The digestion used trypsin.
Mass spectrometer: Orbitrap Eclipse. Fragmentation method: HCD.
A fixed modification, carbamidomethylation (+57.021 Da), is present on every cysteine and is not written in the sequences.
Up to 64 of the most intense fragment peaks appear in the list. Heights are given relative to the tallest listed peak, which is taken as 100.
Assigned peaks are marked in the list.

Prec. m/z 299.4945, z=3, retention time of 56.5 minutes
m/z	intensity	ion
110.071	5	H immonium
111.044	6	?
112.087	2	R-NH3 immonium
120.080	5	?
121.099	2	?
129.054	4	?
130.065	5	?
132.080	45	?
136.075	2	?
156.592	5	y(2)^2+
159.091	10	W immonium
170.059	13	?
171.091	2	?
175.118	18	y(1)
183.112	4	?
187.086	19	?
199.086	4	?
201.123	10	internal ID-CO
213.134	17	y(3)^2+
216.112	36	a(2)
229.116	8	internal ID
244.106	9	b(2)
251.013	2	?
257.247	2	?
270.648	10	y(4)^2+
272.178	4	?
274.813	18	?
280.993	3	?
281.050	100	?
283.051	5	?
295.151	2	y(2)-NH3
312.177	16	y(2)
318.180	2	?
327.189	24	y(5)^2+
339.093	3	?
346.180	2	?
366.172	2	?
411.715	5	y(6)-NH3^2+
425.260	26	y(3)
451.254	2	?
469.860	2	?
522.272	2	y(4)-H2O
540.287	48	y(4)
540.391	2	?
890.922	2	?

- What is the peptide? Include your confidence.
  GWIDLHR
Match confidence: 99%

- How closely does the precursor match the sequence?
  We calculate m/z 299.4961, so the error is -5.3 ppm.

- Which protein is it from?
  UPF0183 protein C16orf70-like (I79_016505, G3HZJ9), residues 57 to 63 (not unique: other genes encoding it, 2).

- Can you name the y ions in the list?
  y1, y2, y3, y4 and y5.